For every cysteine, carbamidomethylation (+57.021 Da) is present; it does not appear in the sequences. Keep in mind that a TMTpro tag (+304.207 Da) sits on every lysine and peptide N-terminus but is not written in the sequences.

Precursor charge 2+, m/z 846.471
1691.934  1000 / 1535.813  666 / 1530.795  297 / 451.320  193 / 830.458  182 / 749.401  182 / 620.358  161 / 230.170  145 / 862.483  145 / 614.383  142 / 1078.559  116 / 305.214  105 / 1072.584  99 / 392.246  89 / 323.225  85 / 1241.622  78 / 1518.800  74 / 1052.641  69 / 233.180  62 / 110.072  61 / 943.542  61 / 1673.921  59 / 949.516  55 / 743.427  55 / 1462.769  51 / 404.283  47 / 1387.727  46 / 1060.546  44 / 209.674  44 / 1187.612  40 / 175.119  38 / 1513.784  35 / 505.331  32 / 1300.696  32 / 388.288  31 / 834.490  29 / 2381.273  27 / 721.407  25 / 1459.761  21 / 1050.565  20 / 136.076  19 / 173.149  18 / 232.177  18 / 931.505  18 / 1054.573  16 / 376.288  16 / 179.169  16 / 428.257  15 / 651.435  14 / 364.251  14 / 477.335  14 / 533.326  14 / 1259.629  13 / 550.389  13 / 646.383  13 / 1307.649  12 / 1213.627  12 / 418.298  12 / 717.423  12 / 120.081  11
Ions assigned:
y1: 451.320
y2: 614.383
y3: 743.427
y4: 830.458
y5: 943.542
y6: 1072.584
y7: 1187.612
y8: 1300.696
b1: 392.246
b2: 505.331
b3: 620.358
b4: 749.401
b5: 862.483
b6: 949.516
b7: 1078.559
b8: 1241.622
y6-H2O: 1054.573
b6-H2O: 931.505
b7-H2O: 1060.546
a1: 364.251
a2: 477.335
a4: 721.407
a5: 834.490
a7: 1050.565
a8: 1213.627
precursor: 1691.934
imm(Y): 136.076
intact tag: 305.214
Matches:
- SLDEISEYK [0.99]
Mods: only the fixed ones
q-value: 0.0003
Protein's organism: Python bivittatus
Measured neutral mass: 1690.927 Da

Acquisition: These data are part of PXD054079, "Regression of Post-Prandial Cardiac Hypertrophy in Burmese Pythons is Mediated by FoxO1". Taxon: Python bivittatus. The sample: material: heart ventricle tissue; mixed: pooled feeding timepoints (TMT multiplex). The protease used was trypsin. Instrument = Q Exactive HF-X. Processing: isotope clusters collapsed and converted to charge 1; other peaks left as measured.